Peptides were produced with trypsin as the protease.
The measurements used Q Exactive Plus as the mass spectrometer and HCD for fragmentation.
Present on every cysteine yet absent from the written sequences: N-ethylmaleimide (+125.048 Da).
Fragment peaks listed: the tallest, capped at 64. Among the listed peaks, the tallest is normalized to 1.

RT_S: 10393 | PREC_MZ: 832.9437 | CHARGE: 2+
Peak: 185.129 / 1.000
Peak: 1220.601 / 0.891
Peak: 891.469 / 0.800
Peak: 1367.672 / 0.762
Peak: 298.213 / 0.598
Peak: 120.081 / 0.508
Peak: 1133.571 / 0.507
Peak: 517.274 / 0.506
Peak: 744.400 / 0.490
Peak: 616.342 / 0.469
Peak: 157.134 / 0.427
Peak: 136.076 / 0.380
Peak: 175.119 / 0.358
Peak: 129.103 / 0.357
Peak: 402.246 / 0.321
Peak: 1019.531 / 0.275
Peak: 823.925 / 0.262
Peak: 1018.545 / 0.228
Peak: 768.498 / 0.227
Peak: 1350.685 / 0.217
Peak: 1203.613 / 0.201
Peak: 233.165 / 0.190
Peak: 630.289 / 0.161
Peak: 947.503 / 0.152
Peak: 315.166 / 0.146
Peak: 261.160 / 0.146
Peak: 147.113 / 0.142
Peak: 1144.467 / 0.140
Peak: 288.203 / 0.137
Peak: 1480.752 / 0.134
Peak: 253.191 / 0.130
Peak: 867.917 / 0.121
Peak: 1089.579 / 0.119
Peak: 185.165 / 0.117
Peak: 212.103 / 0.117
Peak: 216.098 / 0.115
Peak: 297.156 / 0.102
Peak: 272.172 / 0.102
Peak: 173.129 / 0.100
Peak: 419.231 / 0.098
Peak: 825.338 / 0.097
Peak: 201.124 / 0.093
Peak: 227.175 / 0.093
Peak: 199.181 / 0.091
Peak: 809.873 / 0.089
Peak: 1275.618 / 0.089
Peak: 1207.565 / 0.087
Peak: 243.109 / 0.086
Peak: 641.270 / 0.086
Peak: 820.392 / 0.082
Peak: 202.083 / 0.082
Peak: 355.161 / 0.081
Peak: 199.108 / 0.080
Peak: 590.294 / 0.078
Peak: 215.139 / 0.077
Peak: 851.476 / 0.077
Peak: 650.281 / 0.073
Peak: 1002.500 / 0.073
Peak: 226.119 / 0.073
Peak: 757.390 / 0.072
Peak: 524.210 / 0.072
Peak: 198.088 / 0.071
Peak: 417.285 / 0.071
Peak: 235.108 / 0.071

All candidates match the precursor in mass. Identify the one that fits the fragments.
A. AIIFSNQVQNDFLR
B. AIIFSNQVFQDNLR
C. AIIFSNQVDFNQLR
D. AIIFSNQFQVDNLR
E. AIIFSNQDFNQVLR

The answer is D.

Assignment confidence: 99%
Peak identities: 175.119 (y1 +R), 288.203 (y2 +L), 402.246 (y3 +N), 517.274 (y4 +D), 616.342 (y5 +V), 744.400 (y6 +Q), 891.469 (y7 +F), 1019.531 (y8 +Q), 1133.571 (y9 +N), 1220.601 (y10 +S), 1367.672 (y11 +F), 1480.752 (y12 +I), 185.129 (b2 +AI), 298.213 (b3 +I), 1002.500 (y8-NH3), 757.390 (b7-NH3), 157.134 (a2), 199.181 (int. II-CO), 202.083 (int. SN), 227.175 (int. II), 233.165 (int. IF-CO), 235.108 (int. FS), 243.109 (int. NQ), 261.160 (int. IF), 120.081 (Imm-F)